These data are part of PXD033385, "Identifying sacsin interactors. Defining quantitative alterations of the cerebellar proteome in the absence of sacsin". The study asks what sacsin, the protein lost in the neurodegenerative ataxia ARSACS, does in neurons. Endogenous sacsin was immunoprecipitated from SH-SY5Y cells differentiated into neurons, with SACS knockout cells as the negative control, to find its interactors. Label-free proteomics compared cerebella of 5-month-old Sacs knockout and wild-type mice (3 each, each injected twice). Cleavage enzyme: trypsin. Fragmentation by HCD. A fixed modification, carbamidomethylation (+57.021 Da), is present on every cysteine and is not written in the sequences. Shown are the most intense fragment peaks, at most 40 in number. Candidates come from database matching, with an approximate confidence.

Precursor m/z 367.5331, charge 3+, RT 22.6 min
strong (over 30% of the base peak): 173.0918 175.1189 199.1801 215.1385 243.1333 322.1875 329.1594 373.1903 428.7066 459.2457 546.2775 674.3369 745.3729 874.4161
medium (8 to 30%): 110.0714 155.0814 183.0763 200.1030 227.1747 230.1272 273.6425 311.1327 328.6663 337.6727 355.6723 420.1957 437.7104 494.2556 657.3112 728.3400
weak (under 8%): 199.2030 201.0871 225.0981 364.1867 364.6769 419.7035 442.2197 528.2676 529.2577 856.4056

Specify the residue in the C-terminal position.
The residue is arginine (R).

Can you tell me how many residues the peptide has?
Residues: 9.

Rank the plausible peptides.
LLEAQSHFR
How sure: high

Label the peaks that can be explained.
immonium H: 110.0714
int(EA-CO): 173.0918
y1+: 175.1189
int(EA-H2O): 183.0763
a2+: 199.1801
int(AQ): 200.1030
int(EA): 201.0871
int(LE-CO): 215.1385
int(SH): 225.0981
b2+: 227.1747
y3++: 230.1272
int(LE): 243.1333
y4++: 273.6425
y2+: 322.1875
y5-H2O++: 328.6663
y5-NH3++: 329.1594
y5++: 337.6727
y6-H2O++: 364.1867
y6-NH3++: 364.6769
y6++: 373.1903
y7-H2O++: 428.7066
y7++: 437.7104
y3-NH3+: 442.2197
y3+: 459.2457
y8++: 494.2556
y4-H2O+: 528.2676
y4+: 546.2775
y5-NH3+: 657.3112
y5+: 674.3369
y6-NH3+: 728.3400
y6+: 745.3729
y7-H2O+: 856.4056
y7+: 874.4161

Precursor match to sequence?
Referenced to the computed m/z of 367.5331, the error is 0.0 ppm.